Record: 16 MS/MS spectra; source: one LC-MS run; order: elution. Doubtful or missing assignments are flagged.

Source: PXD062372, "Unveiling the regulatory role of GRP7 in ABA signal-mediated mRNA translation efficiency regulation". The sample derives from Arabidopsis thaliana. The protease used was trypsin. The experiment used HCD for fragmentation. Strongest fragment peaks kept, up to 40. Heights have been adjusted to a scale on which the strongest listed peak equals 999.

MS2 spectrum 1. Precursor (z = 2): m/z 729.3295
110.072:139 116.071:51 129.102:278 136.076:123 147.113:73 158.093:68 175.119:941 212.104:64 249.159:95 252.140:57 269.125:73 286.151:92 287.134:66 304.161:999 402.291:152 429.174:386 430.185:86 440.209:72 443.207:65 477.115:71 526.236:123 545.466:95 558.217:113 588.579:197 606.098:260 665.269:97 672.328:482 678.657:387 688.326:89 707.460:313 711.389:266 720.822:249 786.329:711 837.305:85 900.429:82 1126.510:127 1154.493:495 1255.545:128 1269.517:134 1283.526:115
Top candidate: KYDEIDAAPEER + a sodium ion in place of a proton (+21.982 Da) (site open) (confidence 0.90)
Assignments: 136.076 -> imm(Y); 158.093 -> y1-NH3; 175.119 -> y1; 286.151 -> y2-H2O; 287.134 -> y2-NH3; 304.161 -> y2; 429.174 -> b3; 558.217 -> b4; 665.269 -> y11²⁺; 672.328 -> y6; 720.822 -> parent-NH3²⁺; 786.329 -> b6; 900.429 -> y8; 1154.493 -> b10; 1255.545 -> a11; 1283.526 -> b11

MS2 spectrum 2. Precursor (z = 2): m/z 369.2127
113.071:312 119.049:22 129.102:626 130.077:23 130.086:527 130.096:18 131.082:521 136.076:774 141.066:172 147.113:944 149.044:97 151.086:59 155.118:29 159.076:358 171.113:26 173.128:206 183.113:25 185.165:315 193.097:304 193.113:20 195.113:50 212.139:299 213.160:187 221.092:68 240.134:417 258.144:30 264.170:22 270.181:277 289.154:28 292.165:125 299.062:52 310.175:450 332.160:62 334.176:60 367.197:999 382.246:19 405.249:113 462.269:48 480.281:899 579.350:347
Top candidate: GTVLGYK (confidence 0.99)
Explained intensity: 85% | Order not fixed by the main ion series: G1-T2
Assignments: 129.102 -> y1-H2O; 130.086 -> y1-NH3; 131.082 -> a2; 136.076 -> imm(Y); 141.066 -> b2-H2O; 147.113 -> y1; 159.076 -> b2; 171.113 -> internal-LG; 185.165 -> internal-VL-CO; 193.097 -> internal-GY-CO; 213.160 -> internal-VL; 221.092 -> internal-GY; 240.134 -> b3-H2O; 258.144 -> b3; 270.181 -> internal-VLG; 292.165 -> y2-H2O; 310.175 -> y2; 334.176 -> internal-LGY; 367.197 -> y3; 462.269 -> y4-H2O; 480.281 -> y4; 579.350 -> y5

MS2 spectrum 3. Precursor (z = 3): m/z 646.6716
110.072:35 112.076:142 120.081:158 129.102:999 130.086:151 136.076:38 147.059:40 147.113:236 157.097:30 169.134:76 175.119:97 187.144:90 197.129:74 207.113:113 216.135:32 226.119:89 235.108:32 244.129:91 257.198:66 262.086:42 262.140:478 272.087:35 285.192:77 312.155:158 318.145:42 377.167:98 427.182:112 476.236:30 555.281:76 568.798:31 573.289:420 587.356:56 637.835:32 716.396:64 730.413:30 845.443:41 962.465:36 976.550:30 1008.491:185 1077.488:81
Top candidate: KKGVSFTIDC(+71.04)SKPVDDK (confidence 0.70)
Assignments: 120.081 -> imm(F); 129.102 -> b2²⁺; 130.086 -> y1-NH3; 147.113 -> y1; 157.097 -> internal-GV; 169.134 -> internal-PV-CO; 197.129 -> internal-PV; 207.113 -> internal-SF-CO; 216.135 -> internal-SK; 235.108 -> internal-SF; 244.129 -> y2-H2O; 257.198 -> b2; 262.086 -> internal-C(+71.04)S; 262.140 -> y2; 285.192 -> internal-KGV; 312.155 -> internal-PVD; 377.167 -> y3; 427.182 -> internal-PVDD; 476.236 -> y4; 555.281 -> y5-H2O; 573.289 -> y5; 962.465 -> y8; 976.550 -> b9; 1077.488 -> y9

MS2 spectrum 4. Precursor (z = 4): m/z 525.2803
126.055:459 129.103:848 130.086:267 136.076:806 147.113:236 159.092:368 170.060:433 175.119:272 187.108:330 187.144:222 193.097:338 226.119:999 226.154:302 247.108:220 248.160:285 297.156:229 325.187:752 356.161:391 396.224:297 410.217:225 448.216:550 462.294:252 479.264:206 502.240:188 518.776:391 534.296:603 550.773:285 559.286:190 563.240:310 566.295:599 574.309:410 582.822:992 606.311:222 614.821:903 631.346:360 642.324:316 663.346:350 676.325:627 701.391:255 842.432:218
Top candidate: APQVYTIPPPKEQMAKD(+57.02)K (confidence 0.10) or APQVYTIPPPKE(+57.02)QMAKDK (confidence 0.10) or APQVYTIPPPKEQM(+57.02)AKDK (confidence 0.10)
The peaks do not settle the modification site.
Assignments, assuming the first: 129.103 -> y1-H2O; 130.086 -> y1-NH3; 136.076 -> imm(Y); 147.113 -> y1; 297.156 -> b3; 325.187 -> internal-PQV; 396.224 -> b4; 410.217 -> y10³⁺; 559.286 -> b5; 566.295 -> y9²⁺; 606.311 -> y10-NH3²⁺; 614.821 -> y10²⁺; 642.324 -> b6-H2O; 663.346 -> y11²⁺

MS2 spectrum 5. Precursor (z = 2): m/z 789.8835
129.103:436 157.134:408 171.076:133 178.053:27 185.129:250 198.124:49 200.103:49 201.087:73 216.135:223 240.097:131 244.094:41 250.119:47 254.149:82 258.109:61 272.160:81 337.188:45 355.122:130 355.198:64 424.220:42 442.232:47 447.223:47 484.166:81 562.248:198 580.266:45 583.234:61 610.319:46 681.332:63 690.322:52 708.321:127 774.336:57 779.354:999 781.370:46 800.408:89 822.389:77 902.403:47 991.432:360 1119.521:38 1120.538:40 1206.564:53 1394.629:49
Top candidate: ALSTSKPDPVVEDQA + a sodium ion in place of a proton (+21.982 Da) (site open) (confidence 0.90)
Assignments: 157.134 -> a2; 185.129 -> b2; 198.124 -> internal-SK-H2O; 200.103 -> y2-H2O; 201.087 -> y2-NH3; 216.135 -> internal-SK; 254.149 -> b3-H2O; 272.160 -> b3; 355.122 -> y3; 355.198 -> b4-H2O; 442.232 -> b5-H2O; 484.166 -> y4; 562.248 -> internal-PVVED(+21.98); 583.234 -> y5; 681.332 -> b13²⁺; 779.354 -> y7; 781.370 -> parent-NH3²⁺; 800.408 -> b8; 991.432 -> y9; 1119.521 -> y10; 1206.564 -> y11; 1394.629 -> y13

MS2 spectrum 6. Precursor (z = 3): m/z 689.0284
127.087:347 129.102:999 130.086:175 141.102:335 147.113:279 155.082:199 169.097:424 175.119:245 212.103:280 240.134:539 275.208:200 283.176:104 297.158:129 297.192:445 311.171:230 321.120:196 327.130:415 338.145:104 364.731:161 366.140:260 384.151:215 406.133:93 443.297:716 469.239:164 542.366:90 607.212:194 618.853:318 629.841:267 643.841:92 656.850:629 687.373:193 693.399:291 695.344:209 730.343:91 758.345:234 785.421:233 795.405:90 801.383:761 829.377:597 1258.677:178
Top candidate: GPGGDIPAAAPPAQTAEVPAKK plus a sodium ion in place of a proton (+21.982 Da), site not determined (confidence 0.40)
Assignments: 127.087 -> a2; 129.102 -> y1-H2O; 130.086 -> y1-NH3; 147.113 -> y1; 155.082 -> b2; 212.103 -> b3; 240.134 -> internal-PAA; 275.208 -> y2; 297.158 -> internal-PAQ; 297.192 -> internal-PAK; 311.171 -> internal-PAAA; 327.130 -> internal-PGGD; 366.140 -> b5-H2O; 384.151 -> b5; 443.297 -> y4; 469.239 -> internal-PAQTA; 542.366 -> y5; 629.841 -> y12²⁺; 656.850 -> y13-NH3²⁺; 1258.677 -> y12

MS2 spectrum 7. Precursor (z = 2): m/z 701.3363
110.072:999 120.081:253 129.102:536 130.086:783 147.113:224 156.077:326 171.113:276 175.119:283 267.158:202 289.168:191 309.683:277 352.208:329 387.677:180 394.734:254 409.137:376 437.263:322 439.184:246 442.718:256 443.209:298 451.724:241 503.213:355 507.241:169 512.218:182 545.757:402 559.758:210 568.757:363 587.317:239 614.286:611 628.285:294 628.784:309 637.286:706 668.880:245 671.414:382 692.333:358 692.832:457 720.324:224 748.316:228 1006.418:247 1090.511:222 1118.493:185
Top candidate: unassigned

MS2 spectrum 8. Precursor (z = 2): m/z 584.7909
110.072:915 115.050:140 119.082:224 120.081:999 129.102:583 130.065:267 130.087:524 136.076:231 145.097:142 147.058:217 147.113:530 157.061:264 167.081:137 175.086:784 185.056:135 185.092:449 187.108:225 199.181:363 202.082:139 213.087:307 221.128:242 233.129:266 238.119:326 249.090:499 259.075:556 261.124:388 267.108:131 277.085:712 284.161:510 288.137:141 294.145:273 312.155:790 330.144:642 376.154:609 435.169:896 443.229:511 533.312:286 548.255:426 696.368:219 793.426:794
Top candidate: M(+15.99)EVPYC(+71.04)IVK (confidence 0.70)
Assignments: 129.102 -> y1-H2O; 130.087 -> y1-NH3; 136.076 -> imm(Y); 147.113 -> y1; 213.087 -> b2-CH4SO; 249.090 -> a2; 259.075 -> b2-H2O; 277.085 -> b2; 312.155 -> b3-CH4SO; 376.154 -> b3; 435.169 -> internal-PYC(+71.04); 533.312 -> y4; 548.255 -> internal-PYC(+71.04)I; 696.368 -> y5; 793.426 -> y6

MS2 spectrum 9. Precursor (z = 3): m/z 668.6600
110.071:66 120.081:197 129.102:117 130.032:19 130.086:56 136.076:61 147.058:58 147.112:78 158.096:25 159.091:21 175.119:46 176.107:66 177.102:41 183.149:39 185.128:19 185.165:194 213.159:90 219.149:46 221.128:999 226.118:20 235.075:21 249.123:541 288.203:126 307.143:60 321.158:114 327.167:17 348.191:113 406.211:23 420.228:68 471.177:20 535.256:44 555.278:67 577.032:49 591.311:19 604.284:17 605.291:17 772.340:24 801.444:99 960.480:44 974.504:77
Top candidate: TFVIASNC(+57.02)HPQTIDVC(+71.04)K (confidence 0.90)
Explained intensity: 75% | Order not fixed by the main ion series: T1-F2, I4-H9, P10-I13
Assignments: 110.071 -> imm(H); 120.081 -> imm(F); 129.102 -> y1-H2O; 130.086 -> y1-NH3; 147.112 -> y1; 185.128 -> internal-IA; 185.165 -> internal-VI-CO; 213.159 -> internal-VI; 221.128 -> a2; 226.118 -> internal-PQ; 249.123 -> b2; 321.158 -> y2; 327.167 -> internal-PQT; 348.191 -> b3; 420.228 -> y3; 535.256 -> y4; 555.278 -> internal-PQTID; 974.504 -> y8

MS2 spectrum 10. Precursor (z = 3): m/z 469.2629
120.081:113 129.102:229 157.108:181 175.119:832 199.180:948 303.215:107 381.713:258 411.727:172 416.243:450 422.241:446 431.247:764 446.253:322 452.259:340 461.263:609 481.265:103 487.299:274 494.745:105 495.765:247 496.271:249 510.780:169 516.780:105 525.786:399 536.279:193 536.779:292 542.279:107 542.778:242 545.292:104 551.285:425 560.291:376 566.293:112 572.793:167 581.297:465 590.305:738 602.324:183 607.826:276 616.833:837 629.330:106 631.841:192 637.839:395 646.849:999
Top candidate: no confident match

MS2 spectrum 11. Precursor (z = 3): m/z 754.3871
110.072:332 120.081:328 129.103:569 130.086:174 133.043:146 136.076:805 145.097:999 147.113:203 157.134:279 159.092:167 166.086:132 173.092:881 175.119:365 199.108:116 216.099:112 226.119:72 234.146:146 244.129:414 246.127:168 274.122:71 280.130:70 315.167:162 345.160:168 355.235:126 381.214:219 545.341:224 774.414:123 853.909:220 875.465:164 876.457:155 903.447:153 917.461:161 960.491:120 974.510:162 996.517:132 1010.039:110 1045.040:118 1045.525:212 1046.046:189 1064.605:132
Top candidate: TAAALC(+57.02)LTTVKNEDKLEFSK with a sodium ion in place of a proton (+21.982 Da) (unlocalised) (confidence 0.40)
Assignments: 120.081 -> imm(F); 129.103 -> y1-H2O; 130.086 -> y1-NH3; 133.043 -> imm(C(cam)); 145.097 -> a2; 147.113 -> y1; 173.092 -> b2; 226.119 -> b3-H2O; 234.146 -> y2; 244.129 -> b3; 246.127 -> internal-LC(+57.02)-CO; 274.122 -> internal-LC(+57.02); 315.167 -> b4; 345.160 -> internal-ALC(+57.02); 381.214 -> y3; 876.457 -> b16²⁺; 917.461 -> y15²⁺; 1045.040 -> y18²⁺

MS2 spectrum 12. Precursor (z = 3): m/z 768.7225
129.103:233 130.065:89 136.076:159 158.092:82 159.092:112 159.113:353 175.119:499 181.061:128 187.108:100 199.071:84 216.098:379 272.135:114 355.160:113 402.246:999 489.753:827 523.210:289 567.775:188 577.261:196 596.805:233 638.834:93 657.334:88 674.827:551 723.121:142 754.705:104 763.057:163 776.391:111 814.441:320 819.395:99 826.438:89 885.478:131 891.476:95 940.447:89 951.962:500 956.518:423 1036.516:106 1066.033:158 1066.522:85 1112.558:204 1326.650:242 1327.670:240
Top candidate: SQLGDRLNVEVDAAPTVDLNR with a sodium ion in place of a proton (+21.982 Da); the site is not settled (confidence 0.40)
Assignments: 158.092 -> y1-NH3; 175.119 -> y1; 199.071 -> b2-NH3; 216.098 -> b2; 272.135 -> y2-NH3; 402.246 -> y3; 596.805 -> y11²⁺; 657.334 -> b6; 674.827 -> b12²⁺; 814.441 -> y7; 885.478 -> y8; 951.962 -> b18²⁺; 956.518 -> y9; 1036.516 -> y19-NH3²⁺

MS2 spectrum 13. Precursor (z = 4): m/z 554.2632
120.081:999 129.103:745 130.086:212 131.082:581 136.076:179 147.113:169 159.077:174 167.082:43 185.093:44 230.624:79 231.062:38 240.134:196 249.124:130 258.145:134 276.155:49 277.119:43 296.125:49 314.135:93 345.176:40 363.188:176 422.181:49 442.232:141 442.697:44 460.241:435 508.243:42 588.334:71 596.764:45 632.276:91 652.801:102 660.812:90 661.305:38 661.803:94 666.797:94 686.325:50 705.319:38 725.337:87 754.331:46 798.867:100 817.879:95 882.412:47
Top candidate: SAFEKLESIYGSFEKPSEK + a potassium ion in place of a proton (+37.956 Da) (site open) (confidence 0.40)
Assignments: 120.081 -> imm(F); 129.103 -> y1-H2O; 130.086 -> y1-NH3; 131.082 -> a2; 136.076 -> imm(Y); 147.113 -> y1; 159.077 -> b2; 167.082 -> internal-PS-H2O; 185.093 -> internal-PS; 230.624 -> y4²⁺; 249.124 -> internal-FE-CO; 258.145 -> y2-H2O; 276.155 -> y2; 277.119 -> internal-FE; 296.125 -> internal-PSE-H2O; 314.135 -> internal-PSE; 345.176 -> y3-H2O; 363.188 -> y3; 442.232 -> y4-H2O; 442.697 -> y7-H2O²⁺; 460.241 -> y4; 588.334 -> y5; 652.801 -> y11-H2O²⁺; 661.803 -> y11²⁺; 705.319 -> y12²⁺; 817.879 -> y14-NH3²⁺

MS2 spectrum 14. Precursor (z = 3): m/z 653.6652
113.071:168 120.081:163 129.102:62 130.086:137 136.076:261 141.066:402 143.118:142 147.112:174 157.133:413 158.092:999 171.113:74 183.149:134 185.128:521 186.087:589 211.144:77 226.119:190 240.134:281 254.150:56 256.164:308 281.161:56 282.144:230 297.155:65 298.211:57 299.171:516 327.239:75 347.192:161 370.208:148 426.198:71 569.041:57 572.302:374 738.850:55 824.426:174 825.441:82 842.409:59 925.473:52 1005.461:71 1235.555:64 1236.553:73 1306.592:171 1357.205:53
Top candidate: no reliable match

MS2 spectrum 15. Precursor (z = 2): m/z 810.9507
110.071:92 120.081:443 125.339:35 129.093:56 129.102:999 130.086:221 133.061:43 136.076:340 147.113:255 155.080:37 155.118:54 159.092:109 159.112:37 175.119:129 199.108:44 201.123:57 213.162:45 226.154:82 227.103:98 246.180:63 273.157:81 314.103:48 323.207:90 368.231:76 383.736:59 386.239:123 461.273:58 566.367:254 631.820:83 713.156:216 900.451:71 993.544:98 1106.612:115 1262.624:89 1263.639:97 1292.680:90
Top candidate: SGKIELPLWTDIVK + a sodium ion in place of a proton (+21.982 Da) (site open) (confidence 0.90)
Assignments: 129.102 -> y1-H2O; 130.086 -> y1-NH3; 147.113 -> y1; 159.092 -> imm(W); 246.180 -> y2; 273.157 -> b3; 368.231 -> b4-H2O; 386.239 -> b4; 631.820 -> b11²⁺; 993.544 -> y8; 1106.612 -> y9; 1262.624 -> b11

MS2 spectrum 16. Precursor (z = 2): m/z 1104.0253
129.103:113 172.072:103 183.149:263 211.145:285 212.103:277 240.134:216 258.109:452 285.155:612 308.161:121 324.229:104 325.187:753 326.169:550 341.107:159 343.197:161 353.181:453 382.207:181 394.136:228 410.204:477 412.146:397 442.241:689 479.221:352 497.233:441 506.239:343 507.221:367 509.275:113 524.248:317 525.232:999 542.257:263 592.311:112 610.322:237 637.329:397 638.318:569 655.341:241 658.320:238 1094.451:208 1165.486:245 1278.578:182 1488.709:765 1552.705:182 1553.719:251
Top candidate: EGALGNIPIIAFC(+71.04)DTDSPM(+15.99)R (confidence 0.35)
Assignments: 258.109 -> b3; 285.155 -> internal-LGN; 324.229 -> internal-IPI; 325.187 -> internal-NIP; 353.181 -> b4-H2O; 382.207 -> internal-GNIP; 410.204 -> b5-H2O; 442.241 -> y4-CH4SO; 506.239 -> y4; 524.248 -> b6-H2O; 525.232 -> b6-NH3; 542.257 -> b6; 637.329 -> b7-H2O; 638.318 -> b7-NH3; 655.341 -> b7; 658.320 -> y6-CH4SO; 1094.451 -> y9-CH4SO; 1165.486 -> y10-CH4SO; 1278.578 -> y11-CH4SO; 1488.709 -> y13-CH4SO; 1552.705 -> y13; 1553.719 -> y13 iso1